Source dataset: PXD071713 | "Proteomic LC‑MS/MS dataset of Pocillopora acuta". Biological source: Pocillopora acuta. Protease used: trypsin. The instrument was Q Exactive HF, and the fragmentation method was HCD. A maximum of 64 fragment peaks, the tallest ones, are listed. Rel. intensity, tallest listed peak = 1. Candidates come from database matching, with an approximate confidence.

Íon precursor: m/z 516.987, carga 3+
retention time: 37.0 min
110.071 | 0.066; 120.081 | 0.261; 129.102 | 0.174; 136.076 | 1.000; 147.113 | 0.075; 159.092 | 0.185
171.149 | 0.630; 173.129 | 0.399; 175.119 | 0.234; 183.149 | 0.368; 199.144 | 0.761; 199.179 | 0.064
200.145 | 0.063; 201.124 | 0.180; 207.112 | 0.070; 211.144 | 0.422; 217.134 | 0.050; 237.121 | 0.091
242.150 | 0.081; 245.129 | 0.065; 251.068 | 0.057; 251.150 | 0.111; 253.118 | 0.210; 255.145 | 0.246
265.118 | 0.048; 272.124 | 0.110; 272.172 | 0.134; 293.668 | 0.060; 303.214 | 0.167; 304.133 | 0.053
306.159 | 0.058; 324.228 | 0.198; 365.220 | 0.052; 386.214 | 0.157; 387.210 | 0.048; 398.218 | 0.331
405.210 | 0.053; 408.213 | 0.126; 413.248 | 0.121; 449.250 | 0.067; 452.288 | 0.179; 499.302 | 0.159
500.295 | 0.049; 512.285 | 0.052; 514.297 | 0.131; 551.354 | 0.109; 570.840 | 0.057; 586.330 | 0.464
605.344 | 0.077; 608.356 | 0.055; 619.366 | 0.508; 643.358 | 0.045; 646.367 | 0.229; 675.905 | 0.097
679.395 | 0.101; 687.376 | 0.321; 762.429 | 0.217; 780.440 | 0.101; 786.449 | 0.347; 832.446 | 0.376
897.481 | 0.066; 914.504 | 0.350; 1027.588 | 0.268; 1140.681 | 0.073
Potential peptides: {"VVIPLLQVTPGEKR": "almost certain"}
Mods: none | Chemical formula: C71H125N19O19 | Cleavages seen: 10 of 13 | Measured neutral mass: 1547.939 Da
Annotation: a2 at 171.149 | y1 at 175.119 | b2 at 199.144 | b2 isotope at 200.145 | y5++ at 293.668 | y2 at 303.214 | internal IPL at 324.228 | y11+++ at 413.248 | internal PLLQ at 452.288 | y9++ at 514.297 | internal PLLQV at 551.354 | y10++ at 570.840 | y5 at 586.330 | y11++ at 619.366 | y12++ at 675.905 | y6 at 687.376 | y7 at 786.449 | y8-NH3 at 897.481 | y8 at 914.504 | y9 at 1027.588 | y10 at 1140.681